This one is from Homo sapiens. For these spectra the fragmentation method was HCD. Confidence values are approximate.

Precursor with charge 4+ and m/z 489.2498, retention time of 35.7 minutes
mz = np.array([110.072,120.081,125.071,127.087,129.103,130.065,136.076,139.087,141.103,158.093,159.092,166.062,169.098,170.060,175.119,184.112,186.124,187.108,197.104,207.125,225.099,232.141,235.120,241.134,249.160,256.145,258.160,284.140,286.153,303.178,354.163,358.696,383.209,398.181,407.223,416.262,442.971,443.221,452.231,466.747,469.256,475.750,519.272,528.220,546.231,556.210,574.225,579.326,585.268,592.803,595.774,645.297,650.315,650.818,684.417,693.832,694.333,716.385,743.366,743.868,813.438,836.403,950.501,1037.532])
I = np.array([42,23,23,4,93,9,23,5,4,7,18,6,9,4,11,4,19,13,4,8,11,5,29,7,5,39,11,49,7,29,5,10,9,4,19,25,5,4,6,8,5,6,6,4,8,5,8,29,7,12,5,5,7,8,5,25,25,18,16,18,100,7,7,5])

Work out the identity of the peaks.
- 175.12: y1 +R
- 232.14: y2 +G
- 303.18: y3 +A
- 416.26: y4 +L
- 579.33: y5 +Y
- 716.39: y6 +H
- 358.70: y6 2+
- 813.44: y7 +P
- 407.22: y7 2+
- 950.50: y8 +H
- 475.75: y8 2+
- 1037.53: y9 +S
- 519.27: y9 2+
- 592.80: y10 2+ +F
- 650.32: y11 2+ +D
- 693.83: y12 2+ +S
- 743.37: y13 2+ +V
- 836.40: y14 2+ +W
- 442.97: y15 4+ +P
- 186.12: b2 +GK
- 469.26: b4 +PW
- 158.09: y1-NH3
- 286.15: y3-NH3
- 169.10: b2-NH3
- 452.23: b4-NH3
- 187.11: int VS
- 197.10: int SH-CO
- 207.13: int HP-CO
- 225.10: int SH
- 235.12: int HP
- 256.15: int PW-CO
- 284.14: int PW
- 383.21: int PWV
- 398.18: int PHY
- 585.27: int PWVSD
- 110.07: H immonium
- 120.08: F immonium
- 136.08: Y immonium
- 159.09: W immonium
- 443.22: y15 4+ isotope
- 650.82: y11 2+ isotope
- 694.33: y12 2+ isotope
- 743.87: y13 2+ isotope

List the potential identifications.
GKPWVSDFSHPHYLAGR
Confidence: 98%